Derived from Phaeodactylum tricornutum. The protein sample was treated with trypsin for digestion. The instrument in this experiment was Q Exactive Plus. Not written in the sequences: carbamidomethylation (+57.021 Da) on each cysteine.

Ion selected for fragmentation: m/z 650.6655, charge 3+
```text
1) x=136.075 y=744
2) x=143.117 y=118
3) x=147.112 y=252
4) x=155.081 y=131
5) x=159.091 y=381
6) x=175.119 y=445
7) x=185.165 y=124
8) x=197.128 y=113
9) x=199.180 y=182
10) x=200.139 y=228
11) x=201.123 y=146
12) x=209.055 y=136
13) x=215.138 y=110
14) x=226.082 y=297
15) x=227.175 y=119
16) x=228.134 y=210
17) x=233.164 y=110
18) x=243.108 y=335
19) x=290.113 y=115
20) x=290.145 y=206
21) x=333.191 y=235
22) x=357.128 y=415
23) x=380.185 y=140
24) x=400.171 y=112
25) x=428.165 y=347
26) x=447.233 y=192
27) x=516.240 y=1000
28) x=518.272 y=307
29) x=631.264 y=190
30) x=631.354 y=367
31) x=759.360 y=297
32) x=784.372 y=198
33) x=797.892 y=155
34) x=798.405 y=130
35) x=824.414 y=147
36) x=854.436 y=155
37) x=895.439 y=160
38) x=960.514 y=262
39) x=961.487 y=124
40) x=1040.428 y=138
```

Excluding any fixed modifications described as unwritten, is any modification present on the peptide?
No modifications to list.

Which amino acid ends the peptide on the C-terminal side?
Lysine, written K.

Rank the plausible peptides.
NQLNNDYKDTILANWK (secure)

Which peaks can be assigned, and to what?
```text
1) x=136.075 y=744 immonium Y
2) x=143.117 y=118 unknown
3) x=147.112 y=252 y1
4) x=155.081 y=131 unknown
5) x=159.091 y=381 immonium W
6) x=175.119 y=445 unknown
7) x=185.165 y=124 unknown
8) x=197.128 y=113 unknown
9) x=199.180 y=182 unknown
10) x=200.139 y=228 unknown
11) x=201.123 y=146 unknown
12) x=209.055 y=136 unknown
13) x=215.138 y=110 unknown
14) x=226.082 y=297 b2-NH3
15) x=227.175 y=119 unknown
16) x=228.134 y=210 unknown
17) x=233.164 y=110 unknown
18) x=243.108 y=335 b2
19) x=290.113 y=115 unknown
20) x=290.145 y=206 unknown
21) x=333.191 y=235 y2
22) x=357.128 y=415 unknown
23) x=380.185 y=140 unknown
24) x=400.171 y=112 unknown
25) x=428.165 y=347 unknown
26) x=447.233 y=192 y3
27) x=516.240 y=1000 unknown
28) x=518.272 y=307 y4
29) x=631.264 y=190 unknown
30) x=631.354 y=367 y5
31) x=759.360 y=297 unknown
32) x=784.372 y=198 unknown
33) x=797.892 y=155 y13^2
34) x=798.405 y=130 unknown
35) x=824.414 y=147 unknown
36) x=854.436 y=155 y14^2
37) x=895.439 y=160 unknown
38) x=960.514 y=262 y8
39) x=961.487 y=124 unknown
40) x=1040.428 y=138 unknown
```

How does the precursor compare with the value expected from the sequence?
Using the theoretical m/z of 650.6620, one obtains an error of +5.3 ppm.

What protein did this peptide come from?
Uncharacterized protein (PHATRDRAFT_31436, B7FRB9), residues 180 to 195.

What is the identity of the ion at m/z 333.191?
m/z 333.191, ion y2, the last 2 residues (WK), charge 1+.